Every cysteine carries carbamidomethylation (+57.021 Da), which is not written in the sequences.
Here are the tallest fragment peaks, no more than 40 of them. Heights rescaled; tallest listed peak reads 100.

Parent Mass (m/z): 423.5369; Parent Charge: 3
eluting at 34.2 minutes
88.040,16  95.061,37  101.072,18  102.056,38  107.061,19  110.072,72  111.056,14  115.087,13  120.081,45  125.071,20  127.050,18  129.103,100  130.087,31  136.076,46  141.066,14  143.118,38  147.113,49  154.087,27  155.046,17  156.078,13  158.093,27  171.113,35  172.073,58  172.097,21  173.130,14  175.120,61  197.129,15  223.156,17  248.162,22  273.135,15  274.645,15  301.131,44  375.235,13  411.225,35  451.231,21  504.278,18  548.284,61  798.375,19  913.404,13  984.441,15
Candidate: unidentified
Neutral mass: 1267.589 Da

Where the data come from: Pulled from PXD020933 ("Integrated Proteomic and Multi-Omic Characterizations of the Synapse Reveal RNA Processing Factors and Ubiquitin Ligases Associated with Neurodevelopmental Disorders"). The study's record names Homo sapiens and Mus musculus. Experimental condition: material: cortex; genotype: wild type; treatment: immunoprecipitation with anti-CUL3; time: adult; extract: immunoprecipitate. The protease used was trypsin. Spectra from Q Exactive, fragmentation method HCD.